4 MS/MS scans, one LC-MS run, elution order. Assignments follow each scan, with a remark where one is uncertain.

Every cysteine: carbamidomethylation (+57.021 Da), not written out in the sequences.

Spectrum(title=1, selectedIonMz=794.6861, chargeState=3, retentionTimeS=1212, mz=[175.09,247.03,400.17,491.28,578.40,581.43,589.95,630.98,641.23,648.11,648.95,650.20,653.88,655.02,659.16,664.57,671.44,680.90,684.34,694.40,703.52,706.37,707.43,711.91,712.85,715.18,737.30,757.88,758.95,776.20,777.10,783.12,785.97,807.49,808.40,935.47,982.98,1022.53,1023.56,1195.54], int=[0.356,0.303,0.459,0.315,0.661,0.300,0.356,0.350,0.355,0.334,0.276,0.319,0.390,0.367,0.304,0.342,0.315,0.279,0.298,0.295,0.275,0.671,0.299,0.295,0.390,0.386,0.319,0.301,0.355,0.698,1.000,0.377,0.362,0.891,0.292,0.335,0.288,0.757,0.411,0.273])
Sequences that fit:
1) AP[Oxidation]NTPASGANGDGSM[Oxidation]SQTQSGSTVK, 35%
2) anything else, 65%
Peak identities: 400.17: b4, 491.28: y5, 578.40: y6, 680.90: b15(2+), 684.34: a8, 694.40: b8-18, 706.37: y7, 707.43: y7 isotope, 715.18: y14(2+) or b16-18(2+), 807.49: y8, 808.40: y8 isotope, 935.47: y9, 982.98: y21-18(2+), 1022.53: y10, 1023.56: y10 isotope, 1195.54: b14-18

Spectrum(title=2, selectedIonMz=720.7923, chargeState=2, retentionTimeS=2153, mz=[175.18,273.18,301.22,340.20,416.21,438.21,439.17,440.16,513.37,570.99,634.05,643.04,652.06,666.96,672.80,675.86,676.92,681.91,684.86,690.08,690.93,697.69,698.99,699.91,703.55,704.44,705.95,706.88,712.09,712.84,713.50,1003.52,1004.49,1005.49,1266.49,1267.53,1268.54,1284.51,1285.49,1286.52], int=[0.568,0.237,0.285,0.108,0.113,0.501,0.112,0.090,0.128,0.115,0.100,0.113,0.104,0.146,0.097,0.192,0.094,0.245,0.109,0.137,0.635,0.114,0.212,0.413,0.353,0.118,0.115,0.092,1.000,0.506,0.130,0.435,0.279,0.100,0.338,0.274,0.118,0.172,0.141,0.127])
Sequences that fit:
1) HYDGSYSTFGER + a sodium ion in place of a proton (+21.982 Da) (site open), 40%
2) anything else, 60%
Peak identities: 175.18: y1, 273.18: a2, 301.22: b2, 438.21: b3, 439.17: b3 isotope, 570.99: y10(2+), 712.09: precursor-18(2+), 1003.52: y9, 1004.49: y9 isotope, 1266.49: b11, 1267.53: b11 isotope

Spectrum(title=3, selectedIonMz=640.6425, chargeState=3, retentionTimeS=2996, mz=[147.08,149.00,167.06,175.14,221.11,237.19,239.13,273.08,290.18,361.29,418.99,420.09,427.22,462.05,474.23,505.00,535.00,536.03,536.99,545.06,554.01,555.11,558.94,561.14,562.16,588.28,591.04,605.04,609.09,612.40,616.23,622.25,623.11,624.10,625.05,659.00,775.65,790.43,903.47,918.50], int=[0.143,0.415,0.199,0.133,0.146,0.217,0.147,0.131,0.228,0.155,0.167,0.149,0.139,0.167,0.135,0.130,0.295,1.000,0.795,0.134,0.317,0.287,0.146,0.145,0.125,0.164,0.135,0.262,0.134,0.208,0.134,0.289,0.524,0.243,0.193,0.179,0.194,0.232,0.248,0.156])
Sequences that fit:
1) PSQM[Oxidation]QVTDVQDNSISVR, 95%
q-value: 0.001
Order not shown by the fragments: P1-Q5, V6-V9, N12-S13, S15-V16
Peak identities: 167.06: b2-18, 175.14: y1, 361.29: y3, 474.23: y4, 588.28: b5, 623.11: b11(2+), 790.43: y7, 918.50: y8

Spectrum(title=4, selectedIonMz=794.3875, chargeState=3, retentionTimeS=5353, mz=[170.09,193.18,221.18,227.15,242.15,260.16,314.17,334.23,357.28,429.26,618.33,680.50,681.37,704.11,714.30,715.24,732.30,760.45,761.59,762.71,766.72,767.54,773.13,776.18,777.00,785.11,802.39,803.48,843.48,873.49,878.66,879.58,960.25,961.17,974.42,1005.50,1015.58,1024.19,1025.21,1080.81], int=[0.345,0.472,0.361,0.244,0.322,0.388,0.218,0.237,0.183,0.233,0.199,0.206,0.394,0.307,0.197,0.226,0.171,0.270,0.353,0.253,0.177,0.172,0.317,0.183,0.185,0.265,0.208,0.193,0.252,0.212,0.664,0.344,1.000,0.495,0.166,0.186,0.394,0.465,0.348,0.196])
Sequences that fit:
1) GYLQYAYDGRDYIALNEDLK picked at isotope +1, 90%
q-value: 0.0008
Order not shown by the fragments: G1-Y2, A6-Y7, G9-I13, A14-L15, N16-D18, L19-K20
Peak identities: 193.18: a2, 221.18: b2, 242.15: y2-18, 260.16: y2, 334.23: b3, 357.28: y3-18, 618.33: y5, 704.11: y12(2+), 761.59: y13(2+), 802.39: y7, 878.66: y15(2+), 960.25: y16(2+), 974.42: b8, 1024.19: y17(2+), 1080.81: y18(2+)

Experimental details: Sample conditions: material: plasma extracellular vesicles. The digestion used trypsin. Acquisition details: instrument Orbitrap Fusion Lumos, fragmentation HCD. Fragment tolerance: 0.5 m/z.